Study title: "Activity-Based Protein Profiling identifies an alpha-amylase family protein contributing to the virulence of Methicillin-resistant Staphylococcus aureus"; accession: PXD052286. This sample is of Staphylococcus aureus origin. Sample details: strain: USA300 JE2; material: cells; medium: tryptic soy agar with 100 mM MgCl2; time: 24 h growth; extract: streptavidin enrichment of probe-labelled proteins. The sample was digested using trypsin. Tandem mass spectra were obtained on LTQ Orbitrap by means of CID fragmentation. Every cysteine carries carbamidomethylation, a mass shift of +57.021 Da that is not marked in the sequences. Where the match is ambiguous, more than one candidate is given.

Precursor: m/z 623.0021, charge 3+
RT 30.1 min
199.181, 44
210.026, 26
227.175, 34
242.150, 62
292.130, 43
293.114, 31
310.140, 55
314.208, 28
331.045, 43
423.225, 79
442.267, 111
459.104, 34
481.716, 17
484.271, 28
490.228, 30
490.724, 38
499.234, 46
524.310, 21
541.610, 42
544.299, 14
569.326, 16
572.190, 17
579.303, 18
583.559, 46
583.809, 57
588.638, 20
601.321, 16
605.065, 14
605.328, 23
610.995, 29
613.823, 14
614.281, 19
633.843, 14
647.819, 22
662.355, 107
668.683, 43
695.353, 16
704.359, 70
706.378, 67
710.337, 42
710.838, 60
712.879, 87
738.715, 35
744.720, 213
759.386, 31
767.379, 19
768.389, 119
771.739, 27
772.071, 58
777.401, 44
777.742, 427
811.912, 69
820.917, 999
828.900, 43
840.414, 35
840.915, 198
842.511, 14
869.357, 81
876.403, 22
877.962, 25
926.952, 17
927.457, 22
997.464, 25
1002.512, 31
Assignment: LISETGEAVLQVHVTDR - 0.90
Mods: none | Mass error: -0.1 ppm
Annotated peaks:
* 199.181 = a2
* 227.175 = b2
* 242.150 = internal LQ
* 314.208 = b3
* 484.271 = y8^2
* 544.299 = b5
* 569.326 = y10^2
* 601.321 = b6
* 633.843 = y11^2
* 662.355 = y12^2
* 704.359 = y13-NH3^2
* 712.879 = y13^2
* 768.389 = y14-H2O^2
* 777.401 = y14^2
* 811.912 = y15-H2O^2
* 820.917 = y15^2